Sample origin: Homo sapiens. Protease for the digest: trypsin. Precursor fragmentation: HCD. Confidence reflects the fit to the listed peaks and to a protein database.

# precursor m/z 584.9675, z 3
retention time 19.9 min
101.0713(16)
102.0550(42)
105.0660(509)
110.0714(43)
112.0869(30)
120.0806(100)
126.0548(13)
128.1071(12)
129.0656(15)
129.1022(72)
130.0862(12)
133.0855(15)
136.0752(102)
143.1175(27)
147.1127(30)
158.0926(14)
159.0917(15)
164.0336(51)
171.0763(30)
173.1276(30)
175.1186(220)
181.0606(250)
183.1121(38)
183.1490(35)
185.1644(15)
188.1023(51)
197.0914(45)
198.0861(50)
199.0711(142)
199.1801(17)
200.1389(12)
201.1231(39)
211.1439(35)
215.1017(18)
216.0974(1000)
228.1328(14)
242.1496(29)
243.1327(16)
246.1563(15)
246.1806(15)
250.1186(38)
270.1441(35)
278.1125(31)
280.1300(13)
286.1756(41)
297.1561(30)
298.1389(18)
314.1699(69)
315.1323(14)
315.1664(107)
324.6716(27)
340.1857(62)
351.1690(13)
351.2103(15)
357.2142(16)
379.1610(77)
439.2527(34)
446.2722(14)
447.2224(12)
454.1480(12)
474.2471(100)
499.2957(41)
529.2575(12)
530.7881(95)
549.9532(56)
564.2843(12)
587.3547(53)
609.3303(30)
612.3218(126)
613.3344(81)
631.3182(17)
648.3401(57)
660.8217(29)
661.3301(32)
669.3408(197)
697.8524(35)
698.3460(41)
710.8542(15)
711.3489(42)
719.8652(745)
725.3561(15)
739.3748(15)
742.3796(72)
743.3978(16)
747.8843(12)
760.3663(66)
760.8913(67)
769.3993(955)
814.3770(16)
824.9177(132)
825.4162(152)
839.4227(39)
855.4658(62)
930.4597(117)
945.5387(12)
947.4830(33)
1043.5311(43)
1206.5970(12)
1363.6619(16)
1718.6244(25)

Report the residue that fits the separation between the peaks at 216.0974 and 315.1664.
They sit 99.0690 apart, and that matches valine (V) (residue mass 99.0684).

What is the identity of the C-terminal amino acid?
Arginine, symbol R.

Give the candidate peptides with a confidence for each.
SQVTNYLGIEWMRR
ID confidence: very strong
Other possibilities: nothing close

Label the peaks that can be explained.
Q immonium: 101.07
E immonium: 102.06
R-NH3 immonium: 112.09
Y immonium: 136.08
y1-NH3: 158.09
W immonium: 159.09
internal-VT-CO: 173.13
y1: 175.12
internal-VT-H2O: 183.11
a2: 188.10
b2-H2O: 198.09
b2-NH3: 199.07
internal-QV-CO: 200.14
internal-VT: 201.12
b2: 216.10
internal-QV: 228.13
internal-IE: 243.13
internal-NY-CO: 250.12
internal-NY: 278.11
b3-H2O: 297.16
b3-NH3: 298.14
b3: 315.17
y4(2+): 324.67
internal-TNY: 379.16
y7(2+): 474.25
y8(2+): 530.79
y9(2+): 612.32
y4-NH3: 631.32
y4: 648.34
y10-NH3(2+): 660.82
y10(2+): 669.34
y11-H2O(2+): 710.85
y11-NH3(2+): 711.35
y11(2+): 719.87
y12-NH3(2+): 760.89
y12(2+): 769.40
y13-NH3(2+): 824.92
y13-NH3(2+)+i: 825.42
y7-NH3: 930.46
y7: 947.48
y9-NH3: 1206.60

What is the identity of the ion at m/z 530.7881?
m/z 530.7881 = y8(2+); the last 8 residues (LGIEWMRR), charge 2+.

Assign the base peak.
The signal at m/z 216.0974 corresponds to b2, namely the first 2 residues (SQ), charge 1+.